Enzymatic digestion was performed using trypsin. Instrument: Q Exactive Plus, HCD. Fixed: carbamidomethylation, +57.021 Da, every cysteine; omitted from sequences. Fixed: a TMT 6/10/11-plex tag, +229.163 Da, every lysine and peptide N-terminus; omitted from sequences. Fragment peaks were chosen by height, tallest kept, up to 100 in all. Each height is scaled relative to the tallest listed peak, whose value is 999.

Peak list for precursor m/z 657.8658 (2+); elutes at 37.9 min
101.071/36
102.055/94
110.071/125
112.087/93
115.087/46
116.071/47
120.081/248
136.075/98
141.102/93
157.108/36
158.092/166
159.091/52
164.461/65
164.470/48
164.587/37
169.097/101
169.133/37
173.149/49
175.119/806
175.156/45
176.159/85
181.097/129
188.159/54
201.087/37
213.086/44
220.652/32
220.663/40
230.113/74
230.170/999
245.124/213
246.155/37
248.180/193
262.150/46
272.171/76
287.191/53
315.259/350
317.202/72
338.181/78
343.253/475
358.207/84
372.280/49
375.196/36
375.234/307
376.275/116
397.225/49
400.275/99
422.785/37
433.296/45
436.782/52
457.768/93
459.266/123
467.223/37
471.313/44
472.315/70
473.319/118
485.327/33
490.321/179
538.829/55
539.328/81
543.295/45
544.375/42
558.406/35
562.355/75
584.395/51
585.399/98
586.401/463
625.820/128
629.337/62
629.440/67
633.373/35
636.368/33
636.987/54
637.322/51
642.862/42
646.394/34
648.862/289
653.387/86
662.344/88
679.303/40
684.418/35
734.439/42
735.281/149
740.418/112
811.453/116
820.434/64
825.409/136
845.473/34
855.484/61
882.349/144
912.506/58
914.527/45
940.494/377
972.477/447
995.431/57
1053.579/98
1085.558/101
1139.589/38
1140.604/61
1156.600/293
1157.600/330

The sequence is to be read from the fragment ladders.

Precursor m/z 657.8658 at 2+ works out to 1313.717 Da neutral mass.

The y series is read from the C-terminus and starts from water plus a proton (19.018):
y1 175.119: +156.101 = R
y2 262.150: +87.031 = S
y3 375.234: +113.084 = L/I
y ion 662.344: +287.110 = possibly T + W (order not shown)
y ion 825.409: +163.065 = Y
y ion 972.477: +147.068 = F
From the final y ion to the full peptide (MH+): 342.25 = L/I with the terminal +229.16

In the b series, reading runs from the N-terminus and begins at a proton (1.007):
b1 343.253: +342.246 = L/I with the terminal +229.16
b2 490.321: +147.068 = F
b3 653.387: +163.066 = Y
b4 740.418: +87.031 = S
b5 811.453: +71.035 = A
b6 940.494: +129.041 = E
b7 1053.579: +113.085 = L/I
b8 1140.604: +87.025 = S
From the last b ion to the whole peptide (MH+ - H2O): 156.11 = R

It matches IFYSAELSR, which is 1313.718 Da by calculation. The masses do not tell L from I, so that choice is not read from the ladders.

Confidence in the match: near certain
Peaks accounted for:
m/z 230.170: cleaved tag
m/z 175.119: y1
m/z 343.253: b1
m/z 972.477: y8
m/z 940.494: b6
m/z 315.259: a1
m/z 375.234: y3
m/z 648.862: precursor-18^2
m/z 120.081: imm F
m/z 245.124: y2-17
m/z 490.321: b2
m/z 158.092: y1-17
m/z 825.409: y7
m/z 811.453: b5
m/z 740.418: b4
m/z 136.075: imm Y
m/z 1053.579: b7
m/z 102.055: imm E
m/z 112.087: imm R-17
m/z 662.344: y6
m/z 653.387: b3
m/z 358.207: y3-17
m/z 472.315: b2-18
m/z 1140.604: b8
m/z 912.506: a6
m/z 262.150: y2
m/z 201.087: int(AE)
m/z 157.108: y1-18